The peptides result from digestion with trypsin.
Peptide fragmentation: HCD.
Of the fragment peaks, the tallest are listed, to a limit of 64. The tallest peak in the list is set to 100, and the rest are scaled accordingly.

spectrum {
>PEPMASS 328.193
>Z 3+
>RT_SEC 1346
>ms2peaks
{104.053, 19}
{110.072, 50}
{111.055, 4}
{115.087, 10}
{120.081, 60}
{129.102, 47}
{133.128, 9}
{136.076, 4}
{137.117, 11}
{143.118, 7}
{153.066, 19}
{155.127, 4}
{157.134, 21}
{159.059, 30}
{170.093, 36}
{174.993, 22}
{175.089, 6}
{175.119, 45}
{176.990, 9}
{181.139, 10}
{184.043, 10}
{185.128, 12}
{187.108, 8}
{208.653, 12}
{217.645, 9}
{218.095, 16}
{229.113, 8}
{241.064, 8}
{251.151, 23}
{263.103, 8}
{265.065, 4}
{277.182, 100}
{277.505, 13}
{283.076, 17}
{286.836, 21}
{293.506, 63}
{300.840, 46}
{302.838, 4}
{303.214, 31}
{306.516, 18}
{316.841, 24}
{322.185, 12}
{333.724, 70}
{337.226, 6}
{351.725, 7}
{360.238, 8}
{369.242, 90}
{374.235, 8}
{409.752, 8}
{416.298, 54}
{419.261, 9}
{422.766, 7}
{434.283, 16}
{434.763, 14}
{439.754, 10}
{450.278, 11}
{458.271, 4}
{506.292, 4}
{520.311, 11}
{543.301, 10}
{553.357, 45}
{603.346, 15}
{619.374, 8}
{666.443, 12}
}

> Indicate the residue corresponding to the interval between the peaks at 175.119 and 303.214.
Peak-to-peak difference 128.095; matches lysine (K), residue mass 128.095.

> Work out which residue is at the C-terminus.
Arginine, symbol R.

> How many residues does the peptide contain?
A total of 8 residues.

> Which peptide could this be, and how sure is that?
NMALHLKR (confidence 99%)

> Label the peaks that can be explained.
104.05 → imm M
110.07 → imm H
157.13 → internal AL-CO
175.12 → y1
185.13 → internal AL
208.65 → y3 2+
218.10 → a2
251.15 → internal LH
277.18 → y4 2+
303.21 → y2
322.19 → precursor-H2O 3+
333.72 → y5 2+
369.24 → y6 2+
416.30 → y3
434.76 → y7 2+
553.36 → y4
666.44 → y5

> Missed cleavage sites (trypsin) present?
n = 1; after K7.

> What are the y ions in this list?
y1, y2, y3, y4, y5, y6 and y7.